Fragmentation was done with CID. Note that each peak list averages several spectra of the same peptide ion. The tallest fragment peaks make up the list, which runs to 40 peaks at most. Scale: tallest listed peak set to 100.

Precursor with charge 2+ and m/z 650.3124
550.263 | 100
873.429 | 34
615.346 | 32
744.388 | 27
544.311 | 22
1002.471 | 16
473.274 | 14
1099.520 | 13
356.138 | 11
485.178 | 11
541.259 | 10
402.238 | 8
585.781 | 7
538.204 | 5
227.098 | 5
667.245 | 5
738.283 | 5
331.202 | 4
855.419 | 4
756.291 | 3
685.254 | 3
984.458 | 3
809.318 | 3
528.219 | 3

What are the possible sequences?
1. EAPEEEAAAAVGR: 0.99

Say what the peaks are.
internal PE at 227.10, y3 at 331.20, internal PEE at 356.14, y4 at 402.24, y5 at 473.27, internal PEEE at 485.18, b5-H2O at 538.20, y11-H2O²⁺ at 541.26, y6 at 544.31, y11²⁺ at 550.26, y12²⁺ at 585.78, y7 at 615.35, b6-H2O at 667.25, b6 at 685.25, b7-H2O at 738.28, y8 at 744.39, b7 at 756.29, b8-H2O at 809.32, y9-H2O at 855.42, y9 at 873.43, y10-H2O at 984.46, y10 at 1002.47, y11 at 1099.52